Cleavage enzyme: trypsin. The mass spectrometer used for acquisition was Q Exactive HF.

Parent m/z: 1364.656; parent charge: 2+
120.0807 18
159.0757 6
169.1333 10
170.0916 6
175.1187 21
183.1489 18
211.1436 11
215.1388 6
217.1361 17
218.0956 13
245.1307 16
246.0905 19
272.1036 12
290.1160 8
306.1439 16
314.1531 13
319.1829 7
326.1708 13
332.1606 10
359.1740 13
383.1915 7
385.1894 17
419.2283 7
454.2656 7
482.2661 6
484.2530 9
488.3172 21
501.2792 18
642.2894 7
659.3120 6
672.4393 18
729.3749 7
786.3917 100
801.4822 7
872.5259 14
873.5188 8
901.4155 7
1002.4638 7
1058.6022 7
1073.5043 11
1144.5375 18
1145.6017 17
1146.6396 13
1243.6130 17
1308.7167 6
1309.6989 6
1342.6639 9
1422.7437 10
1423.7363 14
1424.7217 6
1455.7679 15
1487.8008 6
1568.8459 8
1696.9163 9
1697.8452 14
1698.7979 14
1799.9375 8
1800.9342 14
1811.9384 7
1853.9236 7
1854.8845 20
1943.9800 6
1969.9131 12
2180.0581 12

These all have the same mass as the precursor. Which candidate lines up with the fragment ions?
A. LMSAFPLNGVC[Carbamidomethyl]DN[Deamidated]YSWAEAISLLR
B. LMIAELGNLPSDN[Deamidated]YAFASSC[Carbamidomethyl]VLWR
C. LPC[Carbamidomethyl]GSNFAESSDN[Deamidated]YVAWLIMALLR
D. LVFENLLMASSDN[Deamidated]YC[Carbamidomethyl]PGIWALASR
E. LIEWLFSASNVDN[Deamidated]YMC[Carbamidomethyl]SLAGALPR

LMSAFPLNGVC[Carbamidomethyl]DN[Deamidated]YSWAEAISLLR, choice A. Matches among the b and y ions: 12 for A, 2 for B, 2 for C, 1 for D and 1 for E.

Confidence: 0.90
Fragment assignments: 175.1187 y1, 488.3172 y4, 672.4393 y6, 801.4822 y7, 872.5259 y8, 1058.6022 y9, 1308.7167 y11, 1423.7363 y12, 1698.7979 y14, 1854.8845 y16, 245.1307 b2, 332.1606 b3, 314.1531 b3-H2O, 385.1894 b4-H2O, 217.1361 a2, 290.1160 int(MSA), 306.1439 int(SAF), 120.0807 imm(F)